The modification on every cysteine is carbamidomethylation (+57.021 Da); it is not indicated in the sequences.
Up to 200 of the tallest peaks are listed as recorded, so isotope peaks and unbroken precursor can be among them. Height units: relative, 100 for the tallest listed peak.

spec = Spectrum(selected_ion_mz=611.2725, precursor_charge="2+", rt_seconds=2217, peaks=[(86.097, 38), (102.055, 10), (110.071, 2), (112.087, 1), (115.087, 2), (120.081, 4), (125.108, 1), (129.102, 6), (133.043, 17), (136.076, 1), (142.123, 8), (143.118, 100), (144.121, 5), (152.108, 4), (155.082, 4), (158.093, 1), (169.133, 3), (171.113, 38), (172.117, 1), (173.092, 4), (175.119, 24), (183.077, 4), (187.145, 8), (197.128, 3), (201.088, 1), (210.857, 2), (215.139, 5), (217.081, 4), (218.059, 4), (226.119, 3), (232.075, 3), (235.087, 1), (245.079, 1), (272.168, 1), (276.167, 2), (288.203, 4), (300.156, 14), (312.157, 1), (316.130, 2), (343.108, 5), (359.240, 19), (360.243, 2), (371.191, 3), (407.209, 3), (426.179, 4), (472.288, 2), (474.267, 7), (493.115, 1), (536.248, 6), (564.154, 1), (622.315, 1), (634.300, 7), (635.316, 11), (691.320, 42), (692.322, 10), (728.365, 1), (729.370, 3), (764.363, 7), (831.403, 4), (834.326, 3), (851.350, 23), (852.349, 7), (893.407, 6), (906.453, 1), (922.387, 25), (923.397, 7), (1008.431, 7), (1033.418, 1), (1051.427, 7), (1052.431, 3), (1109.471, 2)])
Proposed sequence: GIEACGCDALR
Probability correct: 99%
Mods: only the fixed ones
Chemical formula: C47H80N16O18S2
Theoretical neutral mass: 1220.5278 Da
Mass error: +2.2 ppm
Peak annotations: a2 at 143.12 | y6 at 691.32 | immonium L/I at 86.10 | b2 at 171.11 | y8 at 922.39 | y1 at 175.12 | y7 at 851.35 | y3 at 359.24 | immonium C(cam) at 133.04 | b3 at 300.16 | y6 iso1 at 692.32 | immonium E at 102.06 | y7 iso1 at 852.35 | y8 iso1 at 923.40 | y4 at 474.27 | y9 at 1051.43 | y5 at 634.30 | a2 iso1 at 144.12 | internal EA-CO at 173.09 | y2 at 288.20 | y7++ at 426.18 | internal EA-H2O at 183.08 | internal CG at 218.06 | y7-NH3 at 834.33 | y9 iso1 at 1052.43 | internal AC at 232.08 | b4 at 371.19 | y3 iso1 at 360.24 | internal EA at 201.09 | b2 iso1 at 172.12 | y1-NH3 at 158.09 | y9-H2O at 1033.42 | internal CGCD at 493.12 | immonium R-NH3 at 112.09
Further peaks fit a co-eluting peptide: LTDEEVEMTR [z=2] - b2 at 215.14 | y2 at 276.17 | y3 at 407.21 | y4 at 536.25 | y5 at 635.32 | y6 at 764.36 | y7 at 893.41 | y8 at 1008.43

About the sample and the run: Derived from Toxoplasma gondii RH. Sample conditions: strain: RH; material: tachyzoites (purified from human foreskin fibroblasts); treatment: biotin 160 µM; time: 18 h; medium: D10 medium on human foreskin fibroblasts; extract: streptavidin pull-down of biotinylated proteins, on-bead trypsin digest. Protein cleavage by trypsin. The data come from Q Exactive.